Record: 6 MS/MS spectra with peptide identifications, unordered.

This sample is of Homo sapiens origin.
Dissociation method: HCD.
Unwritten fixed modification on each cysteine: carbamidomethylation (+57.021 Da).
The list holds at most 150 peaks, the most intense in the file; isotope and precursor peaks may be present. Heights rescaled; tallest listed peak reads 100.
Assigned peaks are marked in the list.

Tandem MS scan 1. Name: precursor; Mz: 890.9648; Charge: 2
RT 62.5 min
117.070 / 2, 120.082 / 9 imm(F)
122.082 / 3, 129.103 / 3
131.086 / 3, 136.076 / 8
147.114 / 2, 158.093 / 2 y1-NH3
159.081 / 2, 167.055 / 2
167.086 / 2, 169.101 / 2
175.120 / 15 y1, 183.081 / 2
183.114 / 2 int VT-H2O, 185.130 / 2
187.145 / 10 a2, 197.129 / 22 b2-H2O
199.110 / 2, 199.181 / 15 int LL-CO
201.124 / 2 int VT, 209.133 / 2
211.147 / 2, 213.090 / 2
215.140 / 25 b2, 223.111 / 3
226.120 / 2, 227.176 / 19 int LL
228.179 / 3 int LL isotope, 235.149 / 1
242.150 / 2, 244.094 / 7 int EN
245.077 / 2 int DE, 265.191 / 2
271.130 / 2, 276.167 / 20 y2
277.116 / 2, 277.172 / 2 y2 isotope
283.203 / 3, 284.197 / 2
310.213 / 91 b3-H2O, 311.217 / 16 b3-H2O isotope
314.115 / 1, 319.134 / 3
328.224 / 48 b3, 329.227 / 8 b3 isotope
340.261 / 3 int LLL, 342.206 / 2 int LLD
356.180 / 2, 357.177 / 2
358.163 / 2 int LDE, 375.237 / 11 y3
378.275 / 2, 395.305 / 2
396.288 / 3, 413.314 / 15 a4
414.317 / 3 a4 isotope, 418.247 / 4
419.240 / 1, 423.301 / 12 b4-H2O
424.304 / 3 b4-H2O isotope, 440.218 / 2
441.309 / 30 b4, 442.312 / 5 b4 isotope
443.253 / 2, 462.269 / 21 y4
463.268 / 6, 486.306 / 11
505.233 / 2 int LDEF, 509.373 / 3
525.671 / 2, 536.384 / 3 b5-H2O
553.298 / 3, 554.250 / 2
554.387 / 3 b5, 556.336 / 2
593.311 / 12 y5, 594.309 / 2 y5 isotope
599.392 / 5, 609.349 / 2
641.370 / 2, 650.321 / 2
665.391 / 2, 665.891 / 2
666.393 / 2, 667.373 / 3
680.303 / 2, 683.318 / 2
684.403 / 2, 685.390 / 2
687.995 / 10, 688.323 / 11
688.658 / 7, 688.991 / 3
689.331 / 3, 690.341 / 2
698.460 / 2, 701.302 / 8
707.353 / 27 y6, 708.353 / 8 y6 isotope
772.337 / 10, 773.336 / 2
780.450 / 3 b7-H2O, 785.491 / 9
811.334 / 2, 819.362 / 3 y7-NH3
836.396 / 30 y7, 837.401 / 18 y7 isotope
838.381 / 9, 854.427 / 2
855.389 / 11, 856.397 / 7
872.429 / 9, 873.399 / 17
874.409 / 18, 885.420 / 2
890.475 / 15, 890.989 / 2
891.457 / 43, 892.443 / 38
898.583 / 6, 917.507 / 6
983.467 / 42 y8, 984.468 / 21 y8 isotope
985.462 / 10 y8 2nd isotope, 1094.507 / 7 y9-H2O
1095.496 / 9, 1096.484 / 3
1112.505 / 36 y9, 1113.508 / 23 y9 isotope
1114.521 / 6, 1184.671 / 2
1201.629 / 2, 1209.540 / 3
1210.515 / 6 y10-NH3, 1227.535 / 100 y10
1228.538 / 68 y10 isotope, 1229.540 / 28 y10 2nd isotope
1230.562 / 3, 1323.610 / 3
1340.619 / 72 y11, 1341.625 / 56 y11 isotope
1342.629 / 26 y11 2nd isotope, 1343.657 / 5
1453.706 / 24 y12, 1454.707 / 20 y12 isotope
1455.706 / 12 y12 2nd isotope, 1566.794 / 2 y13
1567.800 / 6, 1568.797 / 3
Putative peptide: LTLLLDEFENMSVTR [0.99]
Explained intensity: 72%; From protein: Serine/threonine-protein kinase PAK 4 (PAK4, O96013); Position in protein: 82-96; Observed mass: 1779.915 Da

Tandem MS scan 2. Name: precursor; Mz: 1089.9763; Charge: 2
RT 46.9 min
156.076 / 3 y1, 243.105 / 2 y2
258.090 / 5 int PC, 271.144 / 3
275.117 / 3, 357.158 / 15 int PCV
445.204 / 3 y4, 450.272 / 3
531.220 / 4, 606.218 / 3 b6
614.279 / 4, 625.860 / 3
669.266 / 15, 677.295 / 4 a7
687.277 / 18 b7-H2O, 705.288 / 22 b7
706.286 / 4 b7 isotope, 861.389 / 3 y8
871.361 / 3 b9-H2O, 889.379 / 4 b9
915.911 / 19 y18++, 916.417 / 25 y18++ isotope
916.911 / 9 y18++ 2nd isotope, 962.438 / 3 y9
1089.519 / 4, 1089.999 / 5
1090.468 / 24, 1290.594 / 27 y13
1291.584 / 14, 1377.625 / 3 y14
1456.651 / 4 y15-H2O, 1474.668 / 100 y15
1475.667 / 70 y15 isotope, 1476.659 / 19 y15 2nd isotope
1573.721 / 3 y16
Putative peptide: SSSSPCVPSPGSSTSDTLTTSH [0.90]
Explained intensity: 82%; From protein: Homeobox protein Hox-A1 (HOXA1, P49639); Position in protein: 314-335; Observed mass: 2177.938 Da

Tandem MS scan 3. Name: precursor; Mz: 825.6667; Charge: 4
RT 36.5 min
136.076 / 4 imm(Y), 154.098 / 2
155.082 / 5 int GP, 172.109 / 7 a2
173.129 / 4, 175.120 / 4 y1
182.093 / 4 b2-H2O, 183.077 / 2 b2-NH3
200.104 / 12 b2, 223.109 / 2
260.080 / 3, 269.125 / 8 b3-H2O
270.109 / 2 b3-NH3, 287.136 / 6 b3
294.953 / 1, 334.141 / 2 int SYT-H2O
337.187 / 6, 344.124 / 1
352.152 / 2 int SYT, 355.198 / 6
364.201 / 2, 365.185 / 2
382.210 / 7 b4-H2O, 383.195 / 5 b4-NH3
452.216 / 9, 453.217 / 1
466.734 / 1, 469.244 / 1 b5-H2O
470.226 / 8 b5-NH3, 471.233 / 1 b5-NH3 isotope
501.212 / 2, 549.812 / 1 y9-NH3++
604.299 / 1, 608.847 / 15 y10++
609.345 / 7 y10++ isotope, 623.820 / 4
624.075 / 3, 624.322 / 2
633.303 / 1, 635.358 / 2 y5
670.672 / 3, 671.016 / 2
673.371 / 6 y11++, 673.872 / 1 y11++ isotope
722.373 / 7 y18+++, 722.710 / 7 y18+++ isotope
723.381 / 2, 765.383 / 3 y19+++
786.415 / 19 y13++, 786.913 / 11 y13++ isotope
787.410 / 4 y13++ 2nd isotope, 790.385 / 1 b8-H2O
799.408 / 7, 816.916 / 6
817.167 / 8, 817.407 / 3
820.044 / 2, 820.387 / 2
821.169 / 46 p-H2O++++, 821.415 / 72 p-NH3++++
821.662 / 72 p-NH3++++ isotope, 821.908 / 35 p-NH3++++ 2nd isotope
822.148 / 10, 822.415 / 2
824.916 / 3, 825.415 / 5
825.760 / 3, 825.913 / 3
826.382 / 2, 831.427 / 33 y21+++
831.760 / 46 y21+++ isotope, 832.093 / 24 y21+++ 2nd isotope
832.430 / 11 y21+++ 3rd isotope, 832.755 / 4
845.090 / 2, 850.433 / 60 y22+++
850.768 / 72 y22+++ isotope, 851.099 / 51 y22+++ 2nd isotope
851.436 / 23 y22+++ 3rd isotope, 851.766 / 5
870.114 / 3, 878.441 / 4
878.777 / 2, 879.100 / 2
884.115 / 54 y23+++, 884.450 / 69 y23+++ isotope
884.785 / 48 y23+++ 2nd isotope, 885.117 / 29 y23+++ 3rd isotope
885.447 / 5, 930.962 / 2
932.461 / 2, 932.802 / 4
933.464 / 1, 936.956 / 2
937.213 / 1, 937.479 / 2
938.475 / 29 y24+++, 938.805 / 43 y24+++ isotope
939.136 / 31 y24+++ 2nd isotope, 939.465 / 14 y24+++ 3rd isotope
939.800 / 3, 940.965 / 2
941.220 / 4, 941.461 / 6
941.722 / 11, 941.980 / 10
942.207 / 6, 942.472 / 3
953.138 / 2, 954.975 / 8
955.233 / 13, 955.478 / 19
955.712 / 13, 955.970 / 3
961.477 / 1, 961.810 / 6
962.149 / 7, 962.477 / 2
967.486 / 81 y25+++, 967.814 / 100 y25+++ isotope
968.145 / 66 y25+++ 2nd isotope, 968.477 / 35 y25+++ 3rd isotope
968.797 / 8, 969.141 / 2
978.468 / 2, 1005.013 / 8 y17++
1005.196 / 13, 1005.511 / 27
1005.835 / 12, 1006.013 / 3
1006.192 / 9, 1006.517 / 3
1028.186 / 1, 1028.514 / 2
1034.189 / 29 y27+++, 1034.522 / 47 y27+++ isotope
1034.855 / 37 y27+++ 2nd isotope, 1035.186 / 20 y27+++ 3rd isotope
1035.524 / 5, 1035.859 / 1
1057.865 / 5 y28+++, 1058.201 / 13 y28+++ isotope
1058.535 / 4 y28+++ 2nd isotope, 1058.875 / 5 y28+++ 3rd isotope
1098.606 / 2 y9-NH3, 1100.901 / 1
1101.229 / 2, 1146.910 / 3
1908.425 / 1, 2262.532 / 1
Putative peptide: QASISYTGPTERPPNEPEETPVQRPSLYR [0.99]
Explained intensity: 80%; From protein: Acylglycerol kinase, mitochondrial (AGK, Q53H12); Position in protein: 249-277; Observed mass: 3298.638 Da

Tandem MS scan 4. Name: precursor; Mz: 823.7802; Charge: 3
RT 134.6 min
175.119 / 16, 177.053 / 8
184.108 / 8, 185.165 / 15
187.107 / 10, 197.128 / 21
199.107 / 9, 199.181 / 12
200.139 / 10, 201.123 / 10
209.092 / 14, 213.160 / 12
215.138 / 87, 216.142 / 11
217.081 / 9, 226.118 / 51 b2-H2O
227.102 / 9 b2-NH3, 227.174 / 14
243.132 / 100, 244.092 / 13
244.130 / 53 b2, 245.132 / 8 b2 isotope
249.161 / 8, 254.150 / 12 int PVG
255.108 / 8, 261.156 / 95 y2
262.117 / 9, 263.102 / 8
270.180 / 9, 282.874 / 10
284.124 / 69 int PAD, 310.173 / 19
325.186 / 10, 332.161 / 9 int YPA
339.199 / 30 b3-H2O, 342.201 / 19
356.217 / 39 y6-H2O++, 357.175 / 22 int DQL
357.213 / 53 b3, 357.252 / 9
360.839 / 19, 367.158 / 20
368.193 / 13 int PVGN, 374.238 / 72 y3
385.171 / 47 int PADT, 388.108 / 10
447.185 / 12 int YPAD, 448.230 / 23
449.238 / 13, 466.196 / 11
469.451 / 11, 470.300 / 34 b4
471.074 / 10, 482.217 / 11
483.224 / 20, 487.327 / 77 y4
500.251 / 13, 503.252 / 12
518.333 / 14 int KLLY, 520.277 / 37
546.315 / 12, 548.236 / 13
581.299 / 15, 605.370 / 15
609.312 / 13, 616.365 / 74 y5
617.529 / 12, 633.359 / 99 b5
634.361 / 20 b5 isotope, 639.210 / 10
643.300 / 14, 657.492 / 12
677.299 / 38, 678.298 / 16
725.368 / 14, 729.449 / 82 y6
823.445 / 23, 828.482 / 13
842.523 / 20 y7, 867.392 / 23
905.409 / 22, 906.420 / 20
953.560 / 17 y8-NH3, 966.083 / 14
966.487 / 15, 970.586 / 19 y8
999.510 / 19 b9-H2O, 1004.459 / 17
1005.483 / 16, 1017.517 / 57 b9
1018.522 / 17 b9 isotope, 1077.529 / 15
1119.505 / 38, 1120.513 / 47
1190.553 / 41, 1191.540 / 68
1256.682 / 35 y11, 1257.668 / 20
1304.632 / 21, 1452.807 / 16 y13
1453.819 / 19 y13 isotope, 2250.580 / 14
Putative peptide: DKLLYPADTPVGNDQLLEILNK [0.99]
Explained intensity: 48%; From protein: Periostin (POSTN, Q15063); Position in protein: 625-646; Observed mass: 2468.319 Da

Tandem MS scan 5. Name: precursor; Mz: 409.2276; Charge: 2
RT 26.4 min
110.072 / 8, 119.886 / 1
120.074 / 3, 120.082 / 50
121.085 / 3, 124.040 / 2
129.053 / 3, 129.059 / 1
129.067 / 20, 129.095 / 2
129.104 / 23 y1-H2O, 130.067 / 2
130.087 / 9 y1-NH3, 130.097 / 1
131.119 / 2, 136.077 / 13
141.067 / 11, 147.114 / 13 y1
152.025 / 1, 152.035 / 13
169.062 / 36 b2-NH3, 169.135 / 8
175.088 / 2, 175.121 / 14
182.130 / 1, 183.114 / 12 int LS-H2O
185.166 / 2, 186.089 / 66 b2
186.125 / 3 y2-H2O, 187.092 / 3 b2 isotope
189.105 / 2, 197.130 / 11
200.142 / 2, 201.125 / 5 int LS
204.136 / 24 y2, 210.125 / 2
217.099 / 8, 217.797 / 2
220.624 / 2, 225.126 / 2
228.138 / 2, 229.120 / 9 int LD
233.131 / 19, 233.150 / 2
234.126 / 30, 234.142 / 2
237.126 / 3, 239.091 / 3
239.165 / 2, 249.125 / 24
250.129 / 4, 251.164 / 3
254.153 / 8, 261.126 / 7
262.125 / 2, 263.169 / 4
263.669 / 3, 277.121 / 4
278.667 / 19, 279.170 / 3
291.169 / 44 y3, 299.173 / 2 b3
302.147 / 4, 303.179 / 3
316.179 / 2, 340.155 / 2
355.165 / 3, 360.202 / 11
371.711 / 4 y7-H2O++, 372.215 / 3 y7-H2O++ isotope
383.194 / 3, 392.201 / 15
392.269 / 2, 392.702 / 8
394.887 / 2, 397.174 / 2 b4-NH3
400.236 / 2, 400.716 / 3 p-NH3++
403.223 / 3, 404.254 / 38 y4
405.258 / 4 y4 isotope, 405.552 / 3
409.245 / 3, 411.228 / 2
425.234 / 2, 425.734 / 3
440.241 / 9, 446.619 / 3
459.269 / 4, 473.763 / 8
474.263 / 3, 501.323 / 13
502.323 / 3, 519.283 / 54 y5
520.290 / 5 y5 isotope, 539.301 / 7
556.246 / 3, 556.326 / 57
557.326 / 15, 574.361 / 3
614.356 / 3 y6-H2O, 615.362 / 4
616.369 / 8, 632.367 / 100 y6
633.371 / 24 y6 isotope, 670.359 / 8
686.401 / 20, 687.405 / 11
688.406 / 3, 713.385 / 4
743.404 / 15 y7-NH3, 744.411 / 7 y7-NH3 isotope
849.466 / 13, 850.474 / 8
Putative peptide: GQLDLSGK [0.99]
Explained intensity: 45%; From protein: Protein TFG (TFG, Q92734); Position in protein: 3-10; Observed mass: 816.441 Da

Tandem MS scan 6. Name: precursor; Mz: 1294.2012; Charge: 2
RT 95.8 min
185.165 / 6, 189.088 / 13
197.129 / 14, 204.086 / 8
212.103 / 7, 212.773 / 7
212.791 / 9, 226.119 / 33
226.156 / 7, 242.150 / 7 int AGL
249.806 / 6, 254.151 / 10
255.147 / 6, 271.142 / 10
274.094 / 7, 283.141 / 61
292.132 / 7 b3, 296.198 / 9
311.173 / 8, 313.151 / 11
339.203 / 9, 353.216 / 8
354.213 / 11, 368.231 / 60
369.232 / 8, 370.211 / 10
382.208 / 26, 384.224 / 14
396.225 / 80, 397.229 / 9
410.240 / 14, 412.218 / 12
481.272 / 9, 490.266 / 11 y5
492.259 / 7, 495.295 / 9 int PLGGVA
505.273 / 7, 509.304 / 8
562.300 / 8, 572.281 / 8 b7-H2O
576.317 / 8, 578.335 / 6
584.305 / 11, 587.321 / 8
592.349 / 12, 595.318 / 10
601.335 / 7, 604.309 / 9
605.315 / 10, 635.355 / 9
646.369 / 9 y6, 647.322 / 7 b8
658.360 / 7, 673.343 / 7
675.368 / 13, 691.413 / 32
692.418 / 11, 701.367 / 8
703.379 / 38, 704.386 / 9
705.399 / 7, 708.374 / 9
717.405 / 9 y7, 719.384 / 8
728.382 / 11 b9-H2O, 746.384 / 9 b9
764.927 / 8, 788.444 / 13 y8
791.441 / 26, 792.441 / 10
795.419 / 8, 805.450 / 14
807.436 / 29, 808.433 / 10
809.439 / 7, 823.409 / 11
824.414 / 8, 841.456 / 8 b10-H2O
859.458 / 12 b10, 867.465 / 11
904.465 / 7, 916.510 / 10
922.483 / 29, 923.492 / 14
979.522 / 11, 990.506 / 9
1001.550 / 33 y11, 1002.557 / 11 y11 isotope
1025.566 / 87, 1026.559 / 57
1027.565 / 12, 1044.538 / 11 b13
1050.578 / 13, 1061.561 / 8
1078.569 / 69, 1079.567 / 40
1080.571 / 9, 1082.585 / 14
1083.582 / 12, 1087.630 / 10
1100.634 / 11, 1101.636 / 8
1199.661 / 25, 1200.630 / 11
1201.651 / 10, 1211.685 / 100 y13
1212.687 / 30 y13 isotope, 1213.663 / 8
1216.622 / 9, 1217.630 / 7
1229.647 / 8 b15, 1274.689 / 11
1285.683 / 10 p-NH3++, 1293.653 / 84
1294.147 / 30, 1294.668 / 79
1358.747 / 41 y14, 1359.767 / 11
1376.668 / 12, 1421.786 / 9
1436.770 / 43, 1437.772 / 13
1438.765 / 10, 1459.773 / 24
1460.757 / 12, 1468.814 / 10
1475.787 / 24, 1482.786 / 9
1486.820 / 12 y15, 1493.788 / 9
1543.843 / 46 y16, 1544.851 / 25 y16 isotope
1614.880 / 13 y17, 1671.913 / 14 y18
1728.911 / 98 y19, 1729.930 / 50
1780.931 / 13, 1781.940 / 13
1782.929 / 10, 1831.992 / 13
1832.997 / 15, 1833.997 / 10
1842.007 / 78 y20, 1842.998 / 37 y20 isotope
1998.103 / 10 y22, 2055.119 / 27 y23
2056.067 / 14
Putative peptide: YGAAGLGGVLGGAGQFPLGGVAARPGFGL [0.90]
Explained intensity: 27%; From protein: Elastin (ELN, P15502); Position in protein: 739-767; Observed mass: 2586.388 Da